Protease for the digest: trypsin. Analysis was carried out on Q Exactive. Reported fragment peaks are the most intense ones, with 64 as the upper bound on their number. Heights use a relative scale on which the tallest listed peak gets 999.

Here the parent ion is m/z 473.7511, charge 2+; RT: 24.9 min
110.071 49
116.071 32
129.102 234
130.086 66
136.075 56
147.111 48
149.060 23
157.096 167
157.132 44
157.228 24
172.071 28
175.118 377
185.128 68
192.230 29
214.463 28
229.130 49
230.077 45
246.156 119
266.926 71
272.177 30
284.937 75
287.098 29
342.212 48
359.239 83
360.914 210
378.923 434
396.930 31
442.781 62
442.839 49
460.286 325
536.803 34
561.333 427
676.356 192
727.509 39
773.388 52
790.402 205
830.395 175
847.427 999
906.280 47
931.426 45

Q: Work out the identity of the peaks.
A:
m/z 175.12: y(1)
m/z 246.16: y(2)
m/z 359.24: y(3)
m/z 460.29: y(4)
m/z 561.33: y(5)
m/z 676.36: y(6)
m/z 790.40: y(7)
m/z 847.43: y(8)
m/z 157.10: b(2)
m/z 229.13: y(2)-NH3
m/z 342.21: y(3)-NH3
m/z 830.40: y(8)-NH3
m/z 129.10: a(2)
m/z 157.13: int(LA-CO)
m/z 172.07: int(GN)
m/z 185.13: int(LA)
m/z 230.08: int(ND)
m/z 287.10: int(GND)

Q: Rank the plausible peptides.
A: VGNDTTLAR, probability 99%

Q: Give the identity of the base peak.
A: m/z 847.427 corresponds to y(8), i.e. the last 8 residues (GNDTTLAR), charge 1+.

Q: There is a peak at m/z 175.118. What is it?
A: The identity of the m/z 175.118 peak is y(1): the last residue (R), charge 1+.